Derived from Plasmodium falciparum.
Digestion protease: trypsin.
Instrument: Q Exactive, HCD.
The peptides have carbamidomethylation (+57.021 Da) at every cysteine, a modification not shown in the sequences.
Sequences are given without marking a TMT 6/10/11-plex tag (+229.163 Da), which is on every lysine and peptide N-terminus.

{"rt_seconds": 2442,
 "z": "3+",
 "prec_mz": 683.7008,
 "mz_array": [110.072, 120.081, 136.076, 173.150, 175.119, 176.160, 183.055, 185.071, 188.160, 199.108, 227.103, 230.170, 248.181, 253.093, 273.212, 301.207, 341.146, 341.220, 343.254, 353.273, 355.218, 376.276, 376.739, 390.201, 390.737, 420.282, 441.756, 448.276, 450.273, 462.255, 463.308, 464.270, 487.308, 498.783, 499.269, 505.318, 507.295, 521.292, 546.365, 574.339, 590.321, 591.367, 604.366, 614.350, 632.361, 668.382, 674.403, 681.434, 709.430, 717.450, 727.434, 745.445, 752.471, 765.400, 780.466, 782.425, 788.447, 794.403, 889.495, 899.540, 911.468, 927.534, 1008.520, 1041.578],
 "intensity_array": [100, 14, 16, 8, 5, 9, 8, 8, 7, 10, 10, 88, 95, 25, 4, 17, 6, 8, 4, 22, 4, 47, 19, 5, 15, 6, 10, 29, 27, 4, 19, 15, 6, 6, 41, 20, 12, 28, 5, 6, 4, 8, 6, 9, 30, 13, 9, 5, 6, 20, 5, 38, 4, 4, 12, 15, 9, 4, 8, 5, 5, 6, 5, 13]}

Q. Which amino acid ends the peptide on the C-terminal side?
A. K (lysine).

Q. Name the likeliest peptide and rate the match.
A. AFPSLHDVTNM(+15.99)QSK
P(correct): 0.99

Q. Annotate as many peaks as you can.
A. 110.072: immonium H | 120.081: immonium F | 230.170: cleaved tag | 273.212: a1 | 301.207: b1 | 376.276: y1 | 420.282: a2 | 441.756: b6^2 | 448.276: b2 | 463.308: y2 | 499.269: b7^2 | 574.339: y3-NH3 | 590.321: b9-H2O^2 | 591.367: y3 | 604.366: a4 | 614.350: b4-H2O | 632.361: b4 | 674.403: y4-CH4SO | 717.450: a5 | 727.434: b5-H2O | 745.445: b5 | 788.447: y5-CH4SO | 889.495: y6-CH4SO

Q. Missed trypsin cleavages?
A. None were missed.

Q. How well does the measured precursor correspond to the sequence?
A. theoretical_mz=683.6995; error=+1.9 ppm.

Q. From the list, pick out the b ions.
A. b1, b2, b4, b5, b6 and b7.